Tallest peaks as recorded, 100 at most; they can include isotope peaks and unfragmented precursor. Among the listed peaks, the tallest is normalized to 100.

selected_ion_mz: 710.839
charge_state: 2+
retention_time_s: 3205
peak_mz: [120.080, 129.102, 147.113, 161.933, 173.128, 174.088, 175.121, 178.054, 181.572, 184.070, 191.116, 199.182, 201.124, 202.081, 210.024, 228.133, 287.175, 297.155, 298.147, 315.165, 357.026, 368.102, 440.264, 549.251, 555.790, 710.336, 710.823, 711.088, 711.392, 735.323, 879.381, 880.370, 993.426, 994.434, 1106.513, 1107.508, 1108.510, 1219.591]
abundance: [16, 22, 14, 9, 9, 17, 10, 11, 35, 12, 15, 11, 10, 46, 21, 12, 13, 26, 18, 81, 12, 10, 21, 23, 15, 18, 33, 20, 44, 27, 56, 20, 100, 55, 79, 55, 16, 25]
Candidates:
- NSLLNGSWGSEEK (confidence 99%)
Mods: none
Formula: C60H93N17O23
Calculated monoisotopic mass: 1419.6630 Da
Explained intensity: 66%
From protein: Galectin-4 (LGALS4, P56470)
Protein positions: 249-261
Species: Homo sapiens
Neutral mass: 1419.663 Da
Identified fragments:
129.10: y(1)-H2O
147.11: y(1)
173.13: SL-CO internal
174.09: a(2)
184.07: b(2)-H2O
201.12: SL internal
202.08: b(2)
228.13: LN internal
297.16: b(3)-H2O
315.17: b(3)
549.25: y(5)
735.32: y(6)
879.38: y(8)
993.43: y(9)
994.43: y(9) 13C
1106.51: y(10)
1107.51: y(10) 13C
1108.51: y(10) 13C2
1219.59: y(11)

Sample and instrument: The sample derives from Homo sapiens. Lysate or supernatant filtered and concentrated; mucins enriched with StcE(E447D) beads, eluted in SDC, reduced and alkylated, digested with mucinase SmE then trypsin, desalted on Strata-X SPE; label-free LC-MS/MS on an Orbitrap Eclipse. Protease used: trypsin. Acquisition: HCD on Orbitrap Eclipse.